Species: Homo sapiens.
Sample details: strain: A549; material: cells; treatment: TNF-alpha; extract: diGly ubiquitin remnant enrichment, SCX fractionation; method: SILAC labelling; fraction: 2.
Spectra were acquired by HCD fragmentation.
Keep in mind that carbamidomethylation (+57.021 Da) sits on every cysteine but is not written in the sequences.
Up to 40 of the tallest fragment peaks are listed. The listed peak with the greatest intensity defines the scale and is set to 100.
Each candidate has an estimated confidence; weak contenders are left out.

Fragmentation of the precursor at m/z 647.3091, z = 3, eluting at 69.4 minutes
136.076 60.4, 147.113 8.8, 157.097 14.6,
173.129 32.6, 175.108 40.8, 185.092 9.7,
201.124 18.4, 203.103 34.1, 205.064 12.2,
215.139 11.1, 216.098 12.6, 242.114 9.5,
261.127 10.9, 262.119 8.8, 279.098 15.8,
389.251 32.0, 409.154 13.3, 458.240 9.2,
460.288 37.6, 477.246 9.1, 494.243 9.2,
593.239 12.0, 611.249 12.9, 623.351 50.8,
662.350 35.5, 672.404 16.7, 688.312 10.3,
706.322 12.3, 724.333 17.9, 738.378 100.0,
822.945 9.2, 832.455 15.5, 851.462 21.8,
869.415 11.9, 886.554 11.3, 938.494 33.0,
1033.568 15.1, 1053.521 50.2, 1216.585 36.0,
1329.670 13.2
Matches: {"TTGFGM(ox)IYDSLDYAKKN": "very strong"}
Mods: oxidation on M6
Molecular formula: C86H130N20O29S
Monoisotopic mass: 1938.9033 Da
Precursor error: +1.1 ppm
Matched intensity: 79%
Bond coverage: 10 of 16
From protein: Small ribosomal subunit protein eS24 (RPS24, P62847)
Precursor neutral mass: 1938.905 Da
Annotation:
Y immonium 136.076
internal SL-CO 173.129
a2 175.108
b2-H2O 185.092
internal SL 201.124
b2 203.103
internal GM(ox) 205.064
b3-H2O 242.114
internal M(ox)I 261.127
internal GFG 262.119
internal YD 279.098
y3 389.251
internal GFGM(ox) 409.154
y4 460.288
b6-H2O 593.239
b6 611.249
y5 623.351
b7-H2O 706.322
b7 724.333
y6 738.378
y7 851.462
y15++ 869.415
y8 938.494
y9 1053.521
y10 1216.585
y11 1329.670